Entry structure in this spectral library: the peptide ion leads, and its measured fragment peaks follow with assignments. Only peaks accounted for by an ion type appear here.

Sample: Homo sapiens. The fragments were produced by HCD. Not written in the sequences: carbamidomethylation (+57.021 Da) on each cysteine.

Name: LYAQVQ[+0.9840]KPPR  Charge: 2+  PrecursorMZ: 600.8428
112.088 8 imm R-NH3
136.077 84 imm Y
158.094 8 y1-NH3
175.120 100 y1
200.104 8 internal-AQ
201.124 8 internal-VQ[+0.9840]-CO
228.135 8 internal-QV
229.120 7 internal-VQ[+0.9840]
249.161 66 a2
272.173 74 y2
277.156 43 b2
352.200 7 y3-NH3
369.228 61 y3
462.771 16 y8++
497.325 68 y4
626.368 51 y5
725.440 35 y6
853.500 31 y7
924.547 61 y8
Match confidence: very high, 99%